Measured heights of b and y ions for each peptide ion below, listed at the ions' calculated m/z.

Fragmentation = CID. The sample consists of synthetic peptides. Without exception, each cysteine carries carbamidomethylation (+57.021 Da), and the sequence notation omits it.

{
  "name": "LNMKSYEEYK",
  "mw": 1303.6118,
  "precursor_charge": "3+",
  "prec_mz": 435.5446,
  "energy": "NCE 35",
  "mz": [596.27, 539.25, 310.18, 228.13, 473.73, 568.26, 498.23, 818.36, 366.17, 409.68, 579.76, 147.11, 359.17, 439.22, 731.32],
  "int": [1.00, 0.57, 0.16, 0.12, 0.09, 0.09, 0.05, 0.05, 0.02, 0.02, 0.02, 0.01, 0.01, 0.01, 0.01],
  "annotation": ["y9^2+", "y8^2+", "y2", "b2", "y7^2+", "y4", "b8^2+", "y6", "y5^2+", "y6^2+", "b9^2+", "y1", "b3", "y3", "y5"]
}

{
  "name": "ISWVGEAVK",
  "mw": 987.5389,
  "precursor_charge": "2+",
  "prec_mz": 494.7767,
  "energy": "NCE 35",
  "mz": [788.43, 486.27, 503.28, 394.72, 602.35, 875.46, 201.12, 387.20, 842.44, 317.22, 446.26, 438.23, 147.11, 246.18, 543.29, 672.34, 743.37],
  "int": [1.00, 0.64, 0.54, 0.41, 0.40, 0.28, 0.24, 0.11, 0.09, 0.05, 0.04, 0.03, 0.02, 0.02, 0.02, 0.02, 0.01],
  "annotation": ["y7", "b4", "y5", "y7^2+", "y6", "y8", "b2", "b3", "b8", "y3", "y4", "y8^2+", "y1", "y2", "b5", "b6", "b7"]
}

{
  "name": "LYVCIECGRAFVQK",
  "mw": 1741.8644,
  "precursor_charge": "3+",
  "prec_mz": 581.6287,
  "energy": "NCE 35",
  "mz": [733.87, 684.33, 734.86, 277.15, 815.40, 604.32, 547.77, 685.32, 376.22, 483.25, 536.25],
  "int": [1.00, 0.36, 0.16, 0.12, 0.08, 0.07, 0.06, 0.06, 0.03, 0.03, 0.02],
  "annotation": ["y12^2+", "y11^2+", "b12^2+", "b2", "y13^2+", "y10^2+", "y9^2+", "b11^2+", "b3", "y8^2+", "b4"]
}

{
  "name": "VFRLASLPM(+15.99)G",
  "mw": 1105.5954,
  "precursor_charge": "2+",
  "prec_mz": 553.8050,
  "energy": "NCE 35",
  "mz": [787.48, 320.13, 516.33, 587.37, 520.24, 674.40, 223.07, 884.54, 433.21, 403.25, 704.36, 442.77, 504.27, 860.47],
  "int": [1.00, 0.88, 0.58, 0.15, 0.11, 0.10, 0.09, 0.09, 0.08, 0.04, 0.04, 0.03, 0.03, 0.03],
  "annotation": ["b7", "y3", "b4", "b5", "y5", "b6", "y2", "b8", "y4", "b3", "y7", "b8^2+", "y9^2+", "y8"]
}

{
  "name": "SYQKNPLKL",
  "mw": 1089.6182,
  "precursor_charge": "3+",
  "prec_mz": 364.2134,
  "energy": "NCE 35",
  "mz": [420.77, 235.67, 470.33, 251.10, 356.74, 507.26, 311.15, 480.27, 621.30, 502.30, 292.69, 373.28, 132.10, 260.20, 379.16, 254.13, 416.22, 584.38],
  "int": [1.00, 0.59, 0.40, 0.31, 0.15, 0.15, 0.14, 0.13, 0.11, 0.09, 0.06, 0.05, 0.04, 0.04, 0.03, 0.02, 0.02, 0.01],
  "annotation": ["y7^2+", "y4^2+", "y4", "b2", "y6^2+", "b4", "b5^2+", "b8^2+", "b5", "y8^2+", "y5^2+", "y3", "y1", "y2", "b3", "b4^2+", "b7^2+", "y5"]
}

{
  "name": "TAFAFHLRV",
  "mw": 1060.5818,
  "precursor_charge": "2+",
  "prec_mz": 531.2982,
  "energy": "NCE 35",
  "mz": [445.26, 472.76, 671.40, 742.44, 524.33, 387.27, 889.50, 320.16, 274.19, 391.20, 480.77, 675.32, 336.20, 371.72, 173.09, 788.41, 262.67],
  "int": [1.00, 0.36, 0.31, 0.26, 0.21, 0.16, 0.14, 0.13, 0.08, 0.08, 0.08, 0.07, 0.06, 0.06, 0.05, 0.05, 0.02],
  "annotation": ["y7^2+", "b8^2+", "y5", "y6", "y4", "y3", "y7", "b3", "y2", "b4", "y8^2+", "b6", "y5^2+", "y6^2+", "b2", "b7", "y4^2+"]
}

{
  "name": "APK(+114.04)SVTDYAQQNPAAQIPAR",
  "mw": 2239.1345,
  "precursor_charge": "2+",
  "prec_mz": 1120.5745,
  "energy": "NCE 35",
  "mz": [823.48, 1897.94, 937.52, 1427.74, 1417.67, 1264.68, 1193.64, 1065.58, 1643.81, 1047.51, 1303.63, 1829.91, 976.47, 343.21, 813.41, 1542.77, 1175.57, 456.29, 655.39, 1784.86, 1036.53, 584.35, 1656.80, 411.24, 1085.06, 1585.76, 597.34, 698.38, 1742.88, 726.43, 498.27, 1514.72],
  "int": [1.00, 0.58, 0.56, 0.54, 0.47, 0.41, 0.37, 0.31, 0.31, 0.27, 0.27, 0.27, 0.26, 0.25, 0.25, 0.25, 0.22, 0.19, 0.19, 0.19, 0.17, 0.16, 0.13, 0.12, 0.12, 0.12, 0.11, 0.09, 0.09, 0.05, 0.03, 0.02],
  "annotation": ["y8", "b17", "y9", "y13", "b12", "y12", "y11", "y10", "y15", "b9", "b11", "y17", "b8", "y3", "b7", "y14", "b10", "y4", "y6", "b16", "y18^2+", "y5", "b15", "b3", "y19^2+", "b14", "b5", "b6", "y16", "y7", "b4", "b13"]
}

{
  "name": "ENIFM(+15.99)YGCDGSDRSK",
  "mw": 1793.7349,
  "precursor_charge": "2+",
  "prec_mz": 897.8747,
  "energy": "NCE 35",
  "mz": [649.33, 719.79, 1144.47, 981.41, 833.35, 390.25, 776.33, 1291.50, 1146.42, 1438.57, 764.35, 357.18, 651.28, 814.34, 824.82, 871.37, 924.38, 1405.50, 505.27, 646.26],
  "int": [1.00, 0.70, 0.57, 0.52, 0.35, 0.26, 0.26, 0.26, 0.22, 0.17, 0.13, 0.09, 0.09, 0.09, 0.09, 0.09, 0.09, 0.09, 0.04, 0.04],
  "annotation": ["y6", "y12^2+", "y10", "y9", "y14^2+", "y3", "y13^2+", "y11", "b9", "y12", "y7", "b3", "b5", "b6", "b14^2+", "b7", "y8", "b12", "y4", "y11^2+"]
}

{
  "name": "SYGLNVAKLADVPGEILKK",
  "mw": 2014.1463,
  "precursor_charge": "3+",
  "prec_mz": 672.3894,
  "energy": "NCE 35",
  "mz": [883.56, 883.03, 784.49, 797.98, 392.75, 854.52, 308.12, 634.32, 251.10, 442.28, 421.21, 535.25, 566.80, 591.86, 616.34, 1132.60, 687.44, 833.45, 998.59, 1231.67, 499.80, 501.38, 630.42, 814.44, 946.54, 1069.63, 388.29, 473.77, 757.90, 964.56, 1017.57],
  "int": [1.00, 0.50, 0.32, 0.23, 0.21, 0.09, 0.08, 0.07, 0.06, 0.06, 0.04, 0.04, 0.04, 0.04, 0.04, 0.04, 0.03, 0.03, 0.03, 0.03, 0.02, 0.02, 0.02, 0.02, 0.02, 0.02, 0.01, 0.01, 0.01, 0.01, 0.01],
  "annotation": ["y8", "y17^2+", "y7", "y15^2+", "y7^2+", "y16^2+", "b3", "b6", "b2", "y8^2+", "b4", "b5", "b11^2+", "y11^2+", "b12^2+", "b11", "y6", "b8", "y9", "b12", "y9^2+", "y4", "y5", "b16^2+", "b9", "y10", "y3", "b9^2+", "b15^2+", "y18^2+", "b10"]
}